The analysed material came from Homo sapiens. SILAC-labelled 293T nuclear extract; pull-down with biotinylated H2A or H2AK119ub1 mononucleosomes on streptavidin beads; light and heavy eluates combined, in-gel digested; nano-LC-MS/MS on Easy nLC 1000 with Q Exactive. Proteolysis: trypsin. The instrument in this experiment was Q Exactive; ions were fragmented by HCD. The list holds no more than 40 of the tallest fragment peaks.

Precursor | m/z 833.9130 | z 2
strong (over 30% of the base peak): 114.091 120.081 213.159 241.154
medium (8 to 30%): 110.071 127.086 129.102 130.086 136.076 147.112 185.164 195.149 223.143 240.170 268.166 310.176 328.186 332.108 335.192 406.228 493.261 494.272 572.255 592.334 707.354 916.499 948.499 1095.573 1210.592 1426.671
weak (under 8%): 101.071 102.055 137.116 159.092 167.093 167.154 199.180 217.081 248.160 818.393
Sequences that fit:
* [Acetyl]-VVSEDFLQDVSASTK, leaning
What each peak is:
immonium Q: 101.071
immonium E: 102.055
a1: 114.091
immonium F: 120.081
y1-H2O: 129.102
y1-NH3: 130.086
y1: 147.112
a2: 213.159
internal SE: 217.081
b2-H2O: 223.143
b2: 241.154
y2: 248.160
b3-H2O: 310.176
b3: 328.186
internal SED: 332.108
y3: 335.192
y4: 406.228
y5: 493.261
b5: 572.255
y6: 592.334
y7: 707.354
y8-NH3: 818.393
y9: 948.499
y10: 1095.573
y11: 1210.592
y13: 1426.671